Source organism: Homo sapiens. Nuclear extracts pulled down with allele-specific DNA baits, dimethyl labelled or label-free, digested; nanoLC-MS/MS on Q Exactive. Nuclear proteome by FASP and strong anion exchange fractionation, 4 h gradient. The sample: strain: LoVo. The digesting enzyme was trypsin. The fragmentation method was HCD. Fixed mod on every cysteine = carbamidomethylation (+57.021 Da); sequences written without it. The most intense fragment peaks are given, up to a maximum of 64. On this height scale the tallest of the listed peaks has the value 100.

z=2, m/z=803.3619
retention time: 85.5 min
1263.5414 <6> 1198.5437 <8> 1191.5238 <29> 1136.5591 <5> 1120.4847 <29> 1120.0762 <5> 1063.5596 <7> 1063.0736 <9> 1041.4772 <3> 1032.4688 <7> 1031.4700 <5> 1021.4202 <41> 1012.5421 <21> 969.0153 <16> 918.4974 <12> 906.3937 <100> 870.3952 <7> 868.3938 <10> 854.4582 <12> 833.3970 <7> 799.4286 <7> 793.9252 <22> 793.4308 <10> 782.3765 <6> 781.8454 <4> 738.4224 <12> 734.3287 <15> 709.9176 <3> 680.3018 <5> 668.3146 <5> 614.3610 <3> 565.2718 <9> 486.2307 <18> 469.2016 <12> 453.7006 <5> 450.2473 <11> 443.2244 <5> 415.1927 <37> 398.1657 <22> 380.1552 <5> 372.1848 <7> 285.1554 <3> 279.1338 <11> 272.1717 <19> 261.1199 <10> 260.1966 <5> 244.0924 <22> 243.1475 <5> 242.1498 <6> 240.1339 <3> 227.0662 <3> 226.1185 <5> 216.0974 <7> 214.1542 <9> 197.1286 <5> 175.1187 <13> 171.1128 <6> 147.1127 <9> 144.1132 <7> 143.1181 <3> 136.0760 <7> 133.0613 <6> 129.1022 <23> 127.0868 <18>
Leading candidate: [Carbamyl]-DQKAVDPEDDFQR 0.60 / DQK[Carbamyl]AVDPEDDFQR 0.40
Localization is not certain.
Protein match: Probable rRNA-processing protein EBP2 (EBNA1BP2, Q99848)
Observed mass: 1604.709 Da
Fragment annotation for the first candidate:
* 143.1181 = internal AV-CO
* 171.1128 = internal AV
* 175.1187 = y_1
* 398.1657 = b_3-NH3
* 415.1927 = b_3
* 450.2473 = y_3
* 453.7006 = y_7²⁺
* 469.2016 = b_4-NH3
* 486.2307 = b_4
* 565.2718 = y_4
* 680.3018 = y_5
* 906.3937 = y_7
* 1021.4202 = y_8
* 1120.4847 = y_9
* 1191.5238 = y_10